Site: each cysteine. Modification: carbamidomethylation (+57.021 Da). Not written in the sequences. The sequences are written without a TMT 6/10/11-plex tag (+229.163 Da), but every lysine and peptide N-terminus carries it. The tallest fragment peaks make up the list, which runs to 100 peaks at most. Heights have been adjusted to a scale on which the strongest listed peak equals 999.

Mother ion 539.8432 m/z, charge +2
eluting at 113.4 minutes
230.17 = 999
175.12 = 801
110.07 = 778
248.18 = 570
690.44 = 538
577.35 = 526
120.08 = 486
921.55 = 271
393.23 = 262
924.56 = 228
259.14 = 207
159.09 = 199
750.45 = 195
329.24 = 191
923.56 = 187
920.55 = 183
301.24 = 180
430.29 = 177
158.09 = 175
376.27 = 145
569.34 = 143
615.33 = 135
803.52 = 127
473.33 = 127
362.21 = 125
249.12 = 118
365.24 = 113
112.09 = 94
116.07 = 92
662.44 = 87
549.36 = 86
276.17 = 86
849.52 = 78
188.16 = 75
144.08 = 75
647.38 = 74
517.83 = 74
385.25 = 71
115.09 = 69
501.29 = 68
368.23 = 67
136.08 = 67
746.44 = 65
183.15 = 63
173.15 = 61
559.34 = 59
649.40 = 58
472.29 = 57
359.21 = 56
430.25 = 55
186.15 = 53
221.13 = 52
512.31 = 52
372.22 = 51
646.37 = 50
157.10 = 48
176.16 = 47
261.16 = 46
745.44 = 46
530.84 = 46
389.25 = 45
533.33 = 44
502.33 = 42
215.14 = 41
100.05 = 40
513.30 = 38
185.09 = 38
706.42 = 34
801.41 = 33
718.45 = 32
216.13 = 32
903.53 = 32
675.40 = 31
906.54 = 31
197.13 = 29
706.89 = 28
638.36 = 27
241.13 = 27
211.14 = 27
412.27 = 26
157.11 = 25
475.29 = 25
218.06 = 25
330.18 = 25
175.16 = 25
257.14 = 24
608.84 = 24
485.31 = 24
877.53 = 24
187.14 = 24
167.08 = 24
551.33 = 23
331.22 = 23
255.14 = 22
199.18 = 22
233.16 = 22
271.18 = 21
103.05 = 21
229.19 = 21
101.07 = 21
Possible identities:
#1 VTFLITR 0.99
Calculated monoisotopic mass: 1077.6749 Da
Precursor mass error: -2.8 ppm
Bond coverage: 6 of 6
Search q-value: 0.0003
Observed mass: 1077.672 Da
Order not shown by the fragments: none
Fragment matches: 112.09 imm. R-NH3, 120.08 imm. F, 157.11 y1-H2O, 158.09 y1-NH3, 175.12 y1, 230.17 cleaved tag, 259.14 y2-NH3, 276.17 y2, 301.24 a1, 329.24 b1, 362.21 internal TFL, 372.22 y3-NH3, 389.25 y3, 412.27 b2-H2O, 430.29 b2, 475.29 internal TFLI, 485.31 y4-NH3, 502.33 y4, 530.84 precursor-H2O 2+, 549.36 a3, 559.34 b3-H2O, 577.35 b3, 649.40 y5, 662.44 a4, 690.44 b4, 750.45 y6, 803.52 b5

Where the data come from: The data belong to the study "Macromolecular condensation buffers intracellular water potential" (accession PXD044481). The sample material stems from Mus musculus. Digestion: trypsin. MS instrument: Q Exactive | fragmentation: HCD.